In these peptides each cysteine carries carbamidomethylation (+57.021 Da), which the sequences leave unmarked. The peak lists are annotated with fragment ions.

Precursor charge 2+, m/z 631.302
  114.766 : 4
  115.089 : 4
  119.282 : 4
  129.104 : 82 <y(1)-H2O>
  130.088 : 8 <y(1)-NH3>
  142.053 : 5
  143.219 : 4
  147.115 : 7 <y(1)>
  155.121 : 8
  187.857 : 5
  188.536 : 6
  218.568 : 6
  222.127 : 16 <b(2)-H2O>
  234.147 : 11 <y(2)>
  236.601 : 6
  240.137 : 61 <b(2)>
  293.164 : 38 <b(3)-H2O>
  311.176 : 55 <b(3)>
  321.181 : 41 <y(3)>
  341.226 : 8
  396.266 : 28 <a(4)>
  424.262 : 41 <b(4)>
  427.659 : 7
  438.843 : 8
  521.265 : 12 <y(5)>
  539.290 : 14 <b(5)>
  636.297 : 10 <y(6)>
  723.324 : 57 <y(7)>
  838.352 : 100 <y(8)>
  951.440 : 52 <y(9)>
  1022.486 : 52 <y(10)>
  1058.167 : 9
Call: [-17.0265]-QKALDSDAESSK
ID confidence: confident, 99%
Theoretical neutral mass: 1260.5834 Da | Intensity explained: 89% | Cleavages seen: 9 of 11 | Protein: Sterile alpha motif domain-containing protein 7 (SAMD7, Q7Z3H4) | Organism: Homo sapiens | Order taken from the database: Q1-K2, A8-E9

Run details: The biological material was derived from Homo sapiens. Fragmentation = HCD.